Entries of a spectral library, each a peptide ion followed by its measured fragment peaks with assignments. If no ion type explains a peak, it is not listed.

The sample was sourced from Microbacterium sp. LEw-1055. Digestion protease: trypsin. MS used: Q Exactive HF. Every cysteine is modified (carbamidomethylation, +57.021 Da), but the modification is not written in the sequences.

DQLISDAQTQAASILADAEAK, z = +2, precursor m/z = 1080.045
(187.0707 2) (internal DA)
(199.1797 4) (internal LI-CO)
(200.1030 2) (internal AQ)
(201.0867 1) (internal AE)
(201.1228 3) (y2-NH3)
(212.1024 1) (internal QT-H2O)
(216.0980 2) (a2)
(218.1494 9) (y2)
(226.0814 4) (b2-H2O)
(227.0658 8) (b2-NH3)
(227.1747 3) (internal LI)
(230.1126 3) (internal QT)
(244.0926 100) (b2)
(274.1013 1) (internal SDA)
(314.2060 3) (internal LIS)
(315.1288 1) (internal DAQ)
(329.1808 5) (a3)
(339.1652 1) (b3-H2O)
(340.1517 4) (b3-NH3)
(347.1915 3) (y3)
(357.1765 50) (b3)
(402.1610 2) (internal SDAQ)
(418.2291 8) (y4)
(442.2643 2) (a4)
(470.2612 6) (b4)
(515.2438 1) (y5-H2O)
(533.2587 8) (y5)
(557.2913 1) (b5)
(604.2934 10) (y6)
(717.3763 12) (y7)
(743.3599 1) (b7)
(830.4573 4) (y8)
(917.4930 7) (y9)
(988.5381 8) (y10)
(1059.5735 7) (y11)
(1170.5920 3) (y12-NH3)
(1187.6255 3) (y12)
(1288.6731 7) (y13)
(1399.7030 3) (y14-NH3)
(1416.7216 3) (y14)
(1487.7561 3) (y15)
(1602.7777 3) (y16)
(1689.8260 8) (y17)
How sure: 99%